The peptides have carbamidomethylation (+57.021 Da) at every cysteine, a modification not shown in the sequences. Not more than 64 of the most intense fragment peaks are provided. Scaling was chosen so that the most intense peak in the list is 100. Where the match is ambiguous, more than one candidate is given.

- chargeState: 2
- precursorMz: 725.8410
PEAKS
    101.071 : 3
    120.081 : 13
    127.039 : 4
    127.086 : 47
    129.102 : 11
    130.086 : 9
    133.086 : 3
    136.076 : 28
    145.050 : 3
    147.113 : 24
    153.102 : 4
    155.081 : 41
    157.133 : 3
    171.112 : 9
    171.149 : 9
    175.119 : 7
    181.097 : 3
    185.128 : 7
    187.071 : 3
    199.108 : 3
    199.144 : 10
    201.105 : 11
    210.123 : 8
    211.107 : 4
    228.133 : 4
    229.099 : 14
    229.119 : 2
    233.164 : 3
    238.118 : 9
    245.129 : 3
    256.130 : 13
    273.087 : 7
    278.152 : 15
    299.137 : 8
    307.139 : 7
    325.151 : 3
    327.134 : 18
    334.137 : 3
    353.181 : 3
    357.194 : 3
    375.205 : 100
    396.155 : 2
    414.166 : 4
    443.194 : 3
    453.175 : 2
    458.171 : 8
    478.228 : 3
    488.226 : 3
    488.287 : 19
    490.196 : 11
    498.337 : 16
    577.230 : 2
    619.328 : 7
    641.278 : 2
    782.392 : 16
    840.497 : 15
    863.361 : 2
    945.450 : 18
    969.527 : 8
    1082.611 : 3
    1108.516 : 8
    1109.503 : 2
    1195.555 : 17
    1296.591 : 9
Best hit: GPTSYYYMLPMK, probability 0.99
Modified residues: none
Calculated mass: 1449.6672 Da
Precursor error: +0.1 ppm
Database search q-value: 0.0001
Protein match: Large ribosomal subunit protein uL4m (MRPL4, Q9BYD3)
Species: Homo sapiens
Observed mass: 1449.667 Da
Stretches of unproven order: G1-P2
What each peak is: a2 (127.086) | y1-H2O (129.102) | y1-NH3 (130.086) | immonium Y (136.076) | y1 (147.113) | b2 (155.081) | internal PT-CO (171.112) | internal PT-H2O (181.097) | internal PT (199.108) | internal PM-CO (201.105) | a3 (228.133) | internal PM (229.099) | b3-H2O (238.118) | b3 (256.130) | y2 (278.152) | internal YY-CO (299.137) | b4-H2O (325.151) | internal YY (327.134) | y3-H2O (357.194) | y3 (375.205) | internal SYY-H2O (396.155) | internal SYY (414.166) | internal YYM (458.171) | y4 (488.287) | internal YYY (490.196) | internal SYYY (577.230) | y5 (619.328) | y6 (782.392) | y7 (945.450) | y8 (1108.516) | y9 (1195.555) | y10 (1296.591)

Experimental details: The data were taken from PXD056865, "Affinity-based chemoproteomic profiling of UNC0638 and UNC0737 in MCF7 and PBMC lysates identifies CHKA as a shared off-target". Material from Homo sapiens was analysed. Peptides were generated by digestion with trypsin. Analysis was carried out on Q Exactive. Fragments with a clear isotope pattern were recalculated as singly charged ions.